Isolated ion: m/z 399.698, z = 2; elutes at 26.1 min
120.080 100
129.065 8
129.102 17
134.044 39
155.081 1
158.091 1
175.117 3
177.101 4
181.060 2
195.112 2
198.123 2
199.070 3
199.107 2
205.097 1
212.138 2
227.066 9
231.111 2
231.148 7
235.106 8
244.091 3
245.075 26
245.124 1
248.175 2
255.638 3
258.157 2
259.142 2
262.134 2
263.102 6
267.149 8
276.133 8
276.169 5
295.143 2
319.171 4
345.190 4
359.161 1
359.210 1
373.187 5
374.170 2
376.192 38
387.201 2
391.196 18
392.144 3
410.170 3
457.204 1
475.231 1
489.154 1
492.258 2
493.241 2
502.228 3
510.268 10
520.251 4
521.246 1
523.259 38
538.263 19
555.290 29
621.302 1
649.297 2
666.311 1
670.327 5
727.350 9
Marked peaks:
y1	175.117
y3	319.171
y4	376.192
y5	523.259
y5++	262.134
y6	670.327
y7	727.350
b2	129.065
b3	276.133
y1-NH3	158.091
y2-NH3	245.124
GF-CO internal	177.101
GF internal	205.097
FF-CO internal	267.149
FF internal	295.143
Imm-F	120.080
Top candidate: AGFFGGSR
How sure: secure, 99%
Calculated monoisotopic mass: 797.3820 Da; Share of listed intensity explained: 47%; Backbone bonds with an ion: 6 of 7; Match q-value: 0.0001; Neutral mass: 797.381 Da; Order taken from the database: G6-S7

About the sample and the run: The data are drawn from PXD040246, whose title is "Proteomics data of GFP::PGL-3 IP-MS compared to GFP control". Source species: Caenorhabditis elegans. The digesting enzyme was trypsin. Instrument: Orbitrap Exploris 480; fragmentation: HCD.